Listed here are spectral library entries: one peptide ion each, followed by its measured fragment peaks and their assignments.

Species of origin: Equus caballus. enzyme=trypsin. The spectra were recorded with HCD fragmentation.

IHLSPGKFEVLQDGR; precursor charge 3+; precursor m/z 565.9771
147.113 [129]
157.097 [119] [internal SP-CO]
158.092 [159] [y1-NH3]
166.061 [631]
175.119 [272] [y1]
178.134 [191]
185.092 [138] [internal SP]
186.124 [251] [internal GK]
187.144 [98]
197.129 [82]
201.123 [117] [internal LS]
213.087 [169]
215.139 [86]
223.155 [457] [a2]
226.119 [183]
232.140 [865] [y2]
234.124 [336]
240.135 [170]
244.129 [101]
251.150 [999] [b2]
277.118 [194] [internal FE]
283.176 [283] [internal PGK]
344.127 [108]
347.167 [105] [y3]
364.235 [229] [b3]
370.210 [113] [internal SPGK]
409.209 [149]
430.245 [95] [internal PGKF]
458.200 [105] [y4-NH3]
475.223 [266] [y4]
585.251 [169]
588.310 [445] [y5]
623.334 [129] [y11^2]
666.346 [111]
687.380 [401] [y6]
798.404 [117] [y7-H2O]
816.421 [423] [y7]
963.488 [509] [y8]
1148.606 [111] [y10]
1149.606 [117] [y10 isotope]
Match probability: 99%